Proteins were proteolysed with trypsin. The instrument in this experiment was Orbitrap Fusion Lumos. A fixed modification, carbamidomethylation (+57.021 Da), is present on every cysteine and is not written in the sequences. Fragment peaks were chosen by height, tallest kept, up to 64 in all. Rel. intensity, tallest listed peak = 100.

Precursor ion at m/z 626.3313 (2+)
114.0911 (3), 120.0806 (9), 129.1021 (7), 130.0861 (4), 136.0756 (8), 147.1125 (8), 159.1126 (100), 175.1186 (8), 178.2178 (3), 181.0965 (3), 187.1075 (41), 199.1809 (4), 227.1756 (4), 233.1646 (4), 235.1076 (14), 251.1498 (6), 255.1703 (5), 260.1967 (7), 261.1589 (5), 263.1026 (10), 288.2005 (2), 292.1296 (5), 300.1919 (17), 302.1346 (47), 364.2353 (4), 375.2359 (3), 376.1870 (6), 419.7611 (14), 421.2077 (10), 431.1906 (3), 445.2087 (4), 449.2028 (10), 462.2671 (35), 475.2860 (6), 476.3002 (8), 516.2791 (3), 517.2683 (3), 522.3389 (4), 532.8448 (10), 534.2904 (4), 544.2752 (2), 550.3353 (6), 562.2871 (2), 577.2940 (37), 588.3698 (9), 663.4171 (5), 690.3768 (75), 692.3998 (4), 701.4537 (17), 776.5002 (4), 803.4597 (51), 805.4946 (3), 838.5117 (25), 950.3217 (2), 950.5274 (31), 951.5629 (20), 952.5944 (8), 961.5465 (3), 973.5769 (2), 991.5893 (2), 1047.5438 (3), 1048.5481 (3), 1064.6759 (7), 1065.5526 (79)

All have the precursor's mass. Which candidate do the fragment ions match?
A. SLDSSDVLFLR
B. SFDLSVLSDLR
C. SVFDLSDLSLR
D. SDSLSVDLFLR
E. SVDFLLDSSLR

The answer is SVDFLLDSSLR, option E.

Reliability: 0.99
Peak annotations:
Imm-F	120.0806
a2	159.1126
y1	175.1186
b2	187.1075
LL-CO internal	199.1809
LL internal	227.1756
FL-CO internal	233.1646
DF-CO internal	235.1076
FL internal	261.1589
DF internal	263.1026
y2	288.2005
b3	302.1346
y3	375.2359
DFL internal	376.1870
a4	421.2077
b4-H2O	431.1906
b4	449.2028
y4	462.2671
a5	534.2904
b5-H2O	544.2752
b5	562.2871
y5	577.2940
y6	690.3768
y7	803.4597
y8	950.5274
y9-H2O	1047.5438
y9-H2O iso1	1048.5481
y9	1065.5526
Likely interfering peptide: SVILHLLSQLK, charge 2, m/z 625.89; its peaks: y1 147.1125, y2 260.1967, b3 300.1919, y4 475.2860, b5 550.3353, y5 588.3698, b6 663.4171, y6 701.4537, b7 776.5002, y7 838.5117, b9 991.5893, y9 1064.6759